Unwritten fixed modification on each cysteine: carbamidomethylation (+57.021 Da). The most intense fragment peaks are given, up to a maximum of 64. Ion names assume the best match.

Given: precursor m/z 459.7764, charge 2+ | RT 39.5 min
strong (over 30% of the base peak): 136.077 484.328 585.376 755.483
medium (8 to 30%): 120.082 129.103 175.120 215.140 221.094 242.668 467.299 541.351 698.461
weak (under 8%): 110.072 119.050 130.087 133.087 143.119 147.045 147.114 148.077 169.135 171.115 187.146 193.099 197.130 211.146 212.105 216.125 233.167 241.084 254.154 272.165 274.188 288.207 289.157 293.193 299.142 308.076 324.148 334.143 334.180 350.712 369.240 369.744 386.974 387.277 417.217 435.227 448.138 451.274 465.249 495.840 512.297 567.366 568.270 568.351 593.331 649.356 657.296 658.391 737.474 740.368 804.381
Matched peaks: 136.08 is imm(Y) | 143.12 is internal GI-CO | 171.12 is internal GI | 175.12 is y1 | 187.15 is internal IT-CO | 193.10 is a2 | 197.13 is internal IT-H2O | 211.15 is internal PL | 215.14 is internal IT | 221.09 is b2 | 242.67 is y4++ | 254.15 is internal GIT-H2O | 272.17 is internal GIT | 274.19 is y2 | 293.19 is y5++ | 334.18 is b3 | 369.24 is y7-H2O++ | 387.28 is y3 | 417.22 is b4-H2O | 435.23 is b4 | 467.30 is y4-NH3 | 484.33 is y4 | 567.37 is y5-H2O | 568.35 is y5-NH3 | 585.38 is y5 | 698.46 is y6 | 737.47 is y7-H2O | 755.48 is y7
Best candidate: YGITPLVR (50%); or YGLTPLVR (50%)
Observed mass: 917.538 Da

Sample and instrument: This sample is of Homo sapiens origin. Spectra were acquired by HCD fragmentation.